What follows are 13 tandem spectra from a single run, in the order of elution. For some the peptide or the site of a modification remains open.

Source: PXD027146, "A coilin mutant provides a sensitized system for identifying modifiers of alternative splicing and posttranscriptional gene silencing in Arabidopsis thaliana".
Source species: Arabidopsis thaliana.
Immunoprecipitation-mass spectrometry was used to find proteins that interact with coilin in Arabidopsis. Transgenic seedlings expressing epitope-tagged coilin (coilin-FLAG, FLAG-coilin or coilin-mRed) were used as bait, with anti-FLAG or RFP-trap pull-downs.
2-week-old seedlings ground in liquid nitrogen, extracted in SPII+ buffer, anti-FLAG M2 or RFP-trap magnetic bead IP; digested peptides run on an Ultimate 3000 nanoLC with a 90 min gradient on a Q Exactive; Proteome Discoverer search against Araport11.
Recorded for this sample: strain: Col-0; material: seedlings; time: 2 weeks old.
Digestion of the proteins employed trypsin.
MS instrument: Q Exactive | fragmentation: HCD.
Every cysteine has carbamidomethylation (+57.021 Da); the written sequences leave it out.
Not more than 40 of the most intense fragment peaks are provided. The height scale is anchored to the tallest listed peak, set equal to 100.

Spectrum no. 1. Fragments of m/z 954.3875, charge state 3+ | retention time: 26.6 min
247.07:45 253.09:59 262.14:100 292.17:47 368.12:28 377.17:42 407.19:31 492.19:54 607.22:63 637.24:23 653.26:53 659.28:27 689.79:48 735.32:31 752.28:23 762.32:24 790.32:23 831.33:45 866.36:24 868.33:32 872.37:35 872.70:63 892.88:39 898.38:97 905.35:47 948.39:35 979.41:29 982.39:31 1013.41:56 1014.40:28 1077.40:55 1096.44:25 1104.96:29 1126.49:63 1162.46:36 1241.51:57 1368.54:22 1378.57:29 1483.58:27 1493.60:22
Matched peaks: [(247.07, "b2"), (637.24, "y5-NH3"), (735.32, "y12-NH3++"), (898.38, "y7"), (982.39, "y17++"), (1241.51, "y10-NH3")]
Peptide call: MDSSTSSISSSSSEDICSIFPDCGFR isolated at M+2 (tentative)

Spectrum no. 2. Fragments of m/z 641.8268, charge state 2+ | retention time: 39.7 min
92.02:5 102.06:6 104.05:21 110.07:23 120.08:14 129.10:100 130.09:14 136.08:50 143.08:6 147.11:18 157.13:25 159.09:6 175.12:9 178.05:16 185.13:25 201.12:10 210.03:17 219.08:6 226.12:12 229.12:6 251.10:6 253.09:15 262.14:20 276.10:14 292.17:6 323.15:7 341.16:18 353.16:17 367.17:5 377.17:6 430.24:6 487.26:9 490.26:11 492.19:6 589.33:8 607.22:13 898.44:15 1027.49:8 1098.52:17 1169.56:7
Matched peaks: [(102.06, "imm E"), (129.10, "y1-H2O"), (130.09, "y1-NH3"), (147.11, "y1"), (157.13, "a2"), (159.09, "imm W"), (185.13, "b2"), (430.24, "y3"), (898.44, "y8"), (1027.49, "y9"), (1098.52, "y10"), (1169.56, "y11")]
Peptide call: LAAETN[-17.0265]NVGPWK (doubtful) or LAAETNN[-17.0265]VGPWK (doubtful)
The fragments leave the site open.

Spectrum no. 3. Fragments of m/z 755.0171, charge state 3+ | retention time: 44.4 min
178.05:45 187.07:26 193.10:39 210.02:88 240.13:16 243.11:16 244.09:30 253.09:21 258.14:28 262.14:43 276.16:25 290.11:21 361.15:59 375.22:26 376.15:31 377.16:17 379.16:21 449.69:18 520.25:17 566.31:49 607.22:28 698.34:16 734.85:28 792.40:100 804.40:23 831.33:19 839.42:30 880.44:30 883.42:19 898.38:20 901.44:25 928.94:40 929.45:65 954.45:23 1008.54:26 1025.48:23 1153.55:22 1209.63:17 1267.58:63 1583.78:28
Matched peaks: [(187.07, "b2"), (244.09, "b3"), (258.14, "y2-H2O"), (276.16, "y2"), (375.22, "y3"), (376.15, "internal PYD"), (792.40, "y13++"), (880.44, "y7"), (928.94, "y16++"), (929.45, "y16++ isotope"), (1008.54, "y8"), (1583.78, "y13")]
Peptide call: AN[+0.9840]GYGSEPYDSIKYNEVVEK (fairly confident)

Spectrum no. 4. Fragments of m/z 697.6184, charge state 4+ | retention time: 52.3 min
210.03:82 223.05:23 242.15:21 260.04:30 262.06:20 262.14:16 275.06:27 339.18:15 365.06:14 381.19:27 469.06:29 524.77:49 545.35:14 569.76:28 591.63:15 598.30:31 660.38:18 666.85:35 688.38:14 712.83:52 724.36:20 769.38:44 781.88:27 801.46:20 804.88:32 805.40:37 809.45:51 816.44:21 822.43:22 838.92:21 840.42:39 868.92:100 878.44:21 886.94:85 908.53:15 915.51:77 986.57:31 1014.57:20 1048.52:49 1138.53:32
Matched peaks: [(545.35, "y4"), (591.63, "y15+++"), (660.38, "y5"), (666.85, "y11++"), (688.38, "b6"), (724.36, "y12++"), (781.88, "y13++"), (801.46, "b7"), (840.42, "b15-NH3++"), (878.44, "y15-NH3++"), (886.94, "y15++"), (915.51, "b8"), (986.57, "a9"), (1014.57, "b9")]
Peptide call: VFVRADLNVPLDDNQTITDDTRIR isolated at M+1 (fairly confident)

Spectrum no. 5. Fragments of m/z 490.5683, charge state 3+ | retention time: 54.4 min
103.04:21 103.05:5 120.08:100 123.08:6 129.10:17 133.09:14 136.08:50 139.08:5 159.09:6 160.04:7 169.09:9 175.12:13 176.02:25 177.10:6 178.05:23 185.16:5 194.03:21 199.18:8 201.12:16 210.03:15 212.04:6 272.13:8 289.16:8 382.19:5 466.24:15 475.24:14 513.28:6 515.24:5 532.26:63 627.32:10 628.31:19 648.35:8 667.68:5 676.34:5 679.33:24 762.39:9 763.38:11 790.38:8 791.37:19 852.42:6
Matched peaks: [(120.08, "imm F"), (136.08, "imm Y"), (159.09, "imm W"), (175.12, "y1"), (201.12, "a2"), (272.13, "y2-NH3"), (289.16, "y2"), (475.24, "y3"), (515.24, "y4-NH3"), (532.26, "y4"), (628.31, "b6"), (679.33, "y5"), (763.38, "a7"), (791.37, "b7")]
Peptide call: N[+0.9840]LRDAGYFGWNR (fairly confident)

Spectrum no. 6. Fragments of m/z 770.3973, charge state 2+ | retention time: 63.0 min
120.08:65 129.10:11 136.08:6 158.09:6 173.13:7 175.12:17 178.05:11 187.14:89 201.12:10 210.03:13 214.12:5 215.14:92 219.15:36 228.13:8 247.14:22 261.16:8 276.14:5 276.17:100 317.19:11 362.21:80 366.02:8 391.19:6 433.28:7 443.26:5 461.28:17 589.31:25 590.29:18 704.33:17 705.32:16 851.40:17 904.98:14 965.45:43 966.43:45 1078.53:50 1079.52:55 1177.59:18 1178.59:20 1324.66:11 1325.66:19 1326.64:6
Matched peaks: [(120.08, "imm F"), (158.09, "y1-NH3"), (175.12, "y1"), (187.14, "a2"), (215.14, "b2"), (219.15, "internal FV-CO"), (228.13, "internal IN"), (247.14, "internal FV"), (261.16, "internal LF"), (276.17, "y2"), (362.21, "b3"), (433.28, "a4"), (443.26, "b4-H2O"), (461.28, "b4"), (589.31, "y5"), (704.33, "y6"), (851.40, "y7"), (965.45, "y8"), (1078.53, "y9"), (1177.59, "y10"), (1178.59, "y10 isotope"), (1324.66, "y11"), (1325.66, "y11 isotope")]
Peptide call: TLFVINFDAQNTR isolated at M+1 (tentative) or TLFVINFDAQN[+0.9840]TR (doubtful) or TLFVIN[+0.9840]FDAQNTR (doubtful)

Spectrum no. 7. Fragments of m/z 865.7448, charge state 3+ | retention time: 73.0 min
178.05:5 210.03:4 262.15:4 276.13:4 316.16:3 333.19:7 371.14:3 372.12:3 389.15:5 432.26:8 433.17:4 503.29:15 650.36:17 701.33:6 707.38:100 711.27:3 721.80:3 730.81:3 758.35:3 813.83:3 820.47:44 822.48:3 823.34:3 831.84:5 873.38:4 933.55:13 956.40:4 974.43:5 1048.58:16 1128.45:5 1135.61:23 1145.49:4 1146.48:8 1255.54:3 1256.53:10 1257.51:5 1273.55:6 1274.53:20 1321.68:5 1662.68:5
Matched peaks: [(262.15, "y2"), (276.13, "internal GFA"), (333.19, "y3"), (371.14, "internal WSD-H2O"), (389.15, "internal WSD"), (432.26, "y4"), (433.17, "b4-H2O"), (503.29, "y5"), (650.36, "y6"), (701.33, "b6"), (707.38, "y7"), (721.80, "b13-H2O++"), (730.81, "b13++"), (758.35, "b7"), (820.47, "y8"), (831.84, "b15++"), (873.38, "b8"), (933.55, "y9"), (974.43, "b9"), (1048.58, "y10"), (1128.45, "b11-H2O"), (1135.61, "y11"), (1146.48, "b11"), (1256.53, "b12-H2O"), (1257.51, "b12-NH3"), (1274.53, "b12"), (1321.68, "y12"), (1662.68, "b15")]
Peptide call: EGYTIHGN[+0.9840]TGDQWSDLLGFAVASR (confident)

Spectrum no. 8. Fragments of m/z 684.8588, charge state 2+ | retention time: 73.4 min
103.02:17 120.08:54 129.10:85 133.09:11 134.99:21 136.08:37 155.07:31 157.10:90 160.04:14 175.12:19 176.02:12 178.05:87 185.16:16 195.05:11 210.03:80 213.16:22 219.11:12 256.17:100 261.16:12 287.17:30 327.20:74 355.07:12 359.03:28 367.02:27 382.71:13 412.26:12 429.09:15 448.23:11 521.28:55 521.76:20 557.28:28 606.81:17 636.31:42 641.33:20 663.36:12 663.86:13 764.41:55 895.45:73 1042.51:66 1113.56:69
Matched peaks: [(120.08, "imm F"), (129.10, "a1"), (157.10, "b1"), (175.12, "y1"), (219.11, "internal AF"), (256.17, "b2"), (327.20, "b3"), (382.71, "y6++"), (448.23, "y7++"), (521.28, "y4"), (521.76, "y8++"), (557.28, "y9++"), (606.81, "y10++"), (636.31, "y5"), (764.41, "y6"), (895.45, "y7"), (1042.51, "y8"), (1113.56, "y9")]
Peptide call: [+43.0058]-LVAFMKDFQAR (fairly confident)

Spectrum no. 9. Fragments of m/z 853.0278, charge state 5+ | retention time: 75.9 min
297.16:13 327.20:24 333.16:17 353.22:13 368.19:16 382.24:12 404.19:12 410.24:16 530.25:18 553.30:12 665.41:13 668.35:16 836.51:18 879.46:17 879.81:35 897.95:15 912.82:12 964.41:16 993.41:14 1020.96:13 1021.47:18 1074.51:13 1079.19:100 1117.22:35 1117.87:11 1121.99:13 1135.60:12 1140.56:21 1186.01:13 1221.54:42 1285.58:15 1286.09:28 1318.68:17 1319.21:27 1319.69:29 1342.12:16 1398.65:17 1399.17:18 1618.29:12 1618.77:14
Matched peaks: [(297.16, "internal AAGP"), (327.20, "b3"), (333.16, "internal NFA"), (353.22, "internal PAAL"), (404.19, "internal NFAA"), (530.25, "y4"), (553.30, "internal PENVL"), (964.41, "y16++"), (1020.96, "y17++"), (1079.19, "y28+++"), (1121.99, "y19++"), (1140.56, "y30+++"), (1186.01, "y20++"), (1221.54, "y21++"), (1285.58, "y22++"), (1286.09, "y22++ isotope"), (1342.12, "y23++"), (1398.65, "y24++")]
Peptide call: VINFAAGPAALPENVLLKAQSDLYNWRGSGMSVMEMSHR isolated at M+1 (tentative) or VINFAAGPAALPEN[+0.9840]VLLKAQSDLYNWRGSGMSVMEMSHR (doubtful)
Either deamidation, or the instrument picked a heavier isotope.

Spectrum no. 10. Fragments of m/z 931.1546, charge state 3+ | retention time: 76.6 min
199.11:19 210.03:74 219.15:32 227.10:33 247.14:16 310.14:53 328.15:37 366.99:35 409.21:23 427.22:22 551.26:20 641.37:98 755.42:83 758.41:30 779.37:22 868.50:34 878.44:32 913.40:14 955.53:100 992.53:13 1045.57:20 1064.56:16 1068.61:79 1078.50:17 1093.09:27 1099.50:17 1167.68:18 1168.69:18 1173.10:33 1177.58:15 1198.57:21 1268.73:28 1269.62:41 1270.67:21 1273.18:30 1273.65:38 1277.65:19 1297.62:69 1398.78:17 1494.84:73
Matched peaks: [(199.11, "internal PE-CO"), (219.15, "a2"), (227.10, "internal PE"), (247.14, "b2"), (310.14, "internal PET-H2O"), (328.15, "internal PET"), (427.22, "internal VPET"), (641.37, "y5"), (755.42, "y6"), (868.50, "y7"), (955.53, "y8"), (1064.56, "y19++"), (1068.61, "y9"), (1093.09, "y20++"), (1099.50, "b10"), (1167.68, "y10"), (1173.10, "y21++"), (1198.57, "b11"), (1268.73, "y11"), (1269.62, "a12"), (1273.18, "y23++"), (1297.62, "b12"), (1494.84, "y13")]
Peptide call: FVSLCGGENLVVPETVLSLNPQQLR with a sodium ion in place of a proton (+21.982 Da); the site is not settled (fairly confident)

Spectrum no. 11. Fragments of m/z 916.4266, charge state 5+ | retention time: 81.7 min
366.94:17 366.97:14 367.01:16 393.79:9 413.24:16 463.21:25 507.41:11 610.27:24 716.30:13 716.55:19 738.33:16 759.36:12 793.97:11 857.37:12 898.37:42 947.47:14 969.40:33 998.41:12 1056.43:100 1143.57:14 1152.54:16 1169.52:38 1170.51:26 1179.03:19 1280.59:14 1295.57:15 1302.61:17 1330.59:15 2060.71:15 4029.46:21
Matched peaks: [(413.24, "b4"), (463.21, "y3"), (610.27, "y4"), (738.33, "y5"), (898.37, "y6"), (969.40, "y7"), (1056.43, "y8"), (1169.52, "y9"), (1280.59, "b35+++")]
Peptide call: GIELYCAPTADGSKEWQSSMLHIAIEGGCFVLSACQFCQR isolated at M+1 (tentative)

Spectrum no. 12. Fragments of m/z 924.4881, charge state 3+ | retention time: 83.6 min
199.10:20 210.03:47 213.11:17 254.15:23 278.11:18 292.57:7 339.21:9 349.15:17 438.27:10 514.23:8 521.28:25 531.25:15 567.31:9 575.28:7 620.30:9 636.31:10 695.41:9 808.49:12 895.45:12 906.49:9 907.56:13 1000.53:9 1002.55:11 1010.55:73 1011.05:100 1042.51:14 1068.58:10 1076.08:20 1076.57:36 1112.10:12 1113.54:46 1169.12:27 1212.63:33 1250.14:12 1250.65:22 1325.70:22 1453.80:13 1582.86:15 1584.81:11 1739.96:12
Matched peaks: [(254.15, "b3-H2O"), (278.11, "internal YN"), (339.21, "internal PLAG"), (349.15, "internal YNA"), (438.27, "internal PLAGV"), (521.28, "y4"), (531.25, "b5-H2O"), (567.31, "internal PLAGVE"), (620.30, "b6"), (636.31, "y5"), (895.45, "y7"), (1010.55, "y18++"), (1011.05, "y18++ isotope"), (1042.51, "y8"), (1076.08, "y19++"), (1076.57, "y19++ isotope"), (1113.54, "y9"), (1212.63, "y10"), (1250.14, "y22++"), (1250.65, "y22++ isotope"), (1325.70, "y11"), (1453.80, "y12"), (1582.86, "y13")]
Peptide call: ASIYNAMPLAGVEKLVAFMKDFQAR isolated at M+1 (confident)

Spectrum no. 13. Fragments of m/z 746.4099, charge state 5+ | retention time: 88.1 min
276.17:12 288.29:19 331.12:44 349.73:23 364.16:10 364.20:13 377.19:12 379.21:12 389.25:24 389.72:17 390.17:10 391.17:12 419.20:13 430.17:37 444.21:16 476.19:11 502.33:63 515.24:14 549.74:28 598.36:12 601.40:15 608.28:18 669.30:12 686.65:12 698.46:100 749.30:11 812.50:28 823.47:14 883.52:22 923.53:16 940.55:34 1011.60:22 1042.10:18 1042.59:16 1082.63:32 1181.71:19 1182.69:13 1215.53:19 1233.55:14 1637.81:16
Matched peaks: [(276.17, "y2"), (331.12, "b3"), (349.73, "y6++"), (389.25, "y3"), (444.21, "b4"), (502.33, "y4"), (515.24, "b5"), (601.40, "y5"), (698.46, "y6"), (812.50, "y7"), (923.53, "y9-NH3"), (940.55, "y9"), (1011.60, "y10"), (1082.63, "y11"), (1181.71, "y12"), (1215.53, "b13-H2O"), (1233.55, "b13")]
Peptide call: TNDLAGDGTTTSVVLAQGFIAEGVKVVAAGANPVLITR isolated at M+2 (fairly confident)